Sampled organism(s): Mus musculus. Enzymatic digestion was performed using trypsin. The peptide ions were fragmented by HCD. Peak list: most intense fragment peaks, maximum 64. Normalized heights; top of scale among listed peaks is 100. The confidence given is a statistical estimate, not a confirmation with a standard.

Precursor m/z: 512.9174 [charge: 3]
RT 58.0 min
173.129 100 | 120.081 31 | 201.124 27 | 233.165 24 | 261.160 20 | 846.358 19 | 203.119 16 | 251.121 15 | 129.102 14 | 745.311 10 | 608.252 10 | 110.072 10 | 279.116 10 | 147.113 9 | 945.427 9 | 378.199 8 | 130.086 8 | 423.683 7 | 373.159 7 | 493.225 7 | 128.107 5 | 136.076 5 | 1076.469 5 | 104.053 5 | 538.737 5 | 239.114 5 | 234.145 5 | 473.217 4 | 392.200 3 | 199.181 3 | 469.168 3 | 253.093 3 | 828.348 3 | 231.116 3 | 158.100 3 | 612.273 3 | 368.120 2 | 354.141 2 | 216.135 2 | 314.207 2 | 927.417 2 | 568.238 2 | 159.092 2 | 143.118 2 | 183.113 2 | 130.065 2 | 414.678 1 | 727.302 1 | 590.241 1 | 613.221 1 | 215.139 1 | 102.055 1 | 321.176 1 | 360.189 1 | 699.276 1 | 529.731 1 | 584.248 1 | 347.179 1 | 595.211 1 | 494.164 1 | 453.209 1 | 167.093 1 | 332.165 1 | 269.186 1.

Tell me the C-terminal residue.
Lysine (K)

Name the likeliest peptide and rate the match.
SLLFMVTHDDGSSK
Match probability: 99%

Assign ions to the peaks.
147.113 (y(1) +K) | 234.145 (y(2) +S) | 321.176 (y(3) +S) | 378.199 (y(4) +G) | 493.225 (y(5) +D) | 608.252 (y(6) +D) | 745.311 (y(7) +H) | 373.159 (y(7)^2) | 846.358 (y(8) +T) | 423.683 (y(8)^2) | 945.427 (y(9) +V) | 473.217 (y(9)^2) | 1076.469 (y(10) +M) | 538.737 (y(10)^2) | 612.273 (y(11)^2 +F) | 201.124 (b(2) +SL) | 314.207 (b(3) +L) | 129.102 (y(1)-18) | 130.086 (y(1)-17) | 216.135 (y(2)-18) | 360.189 (y(4)-18) | 590.241 (y(6)-18) | 727.302 (y(7)-18) | 828.348 (y(8)-18) | 414.678 (y(8)-18^2) | 927.417 (y(9)-18) | 529.731 (y(10)-18^2) | 183.113 (b(2)-18) | 173.129 (a(2)) | 231.116 (int(MV)) | 233.165 (int(LF-28)) | 239.114 (int(TH)) | 251.121 (int(FM-28)) | 253.093 (int(HD)) | 261.160 (int(LF)) | 279.116 (int(FM)) | 332.165 (int(MVT)) | 354.141 (int(THD)) | 368.120 (int(HDD)) | 392.200 (int(LFM)) | 453.209 (int(VTHD)) | 469.168 (int(THDD)) | 104.053 (imm. M) | 110.072 (imm. H) | 120.081 (imm. F)

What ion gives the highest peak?
The identity of the m/z 173.129 peak is a(2): the first 2 residues (SL), charge 1+, minus CO.

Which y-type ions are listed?
y1, y2, y3, y4, y5, y6, y7, y8, y9, y10 and y11.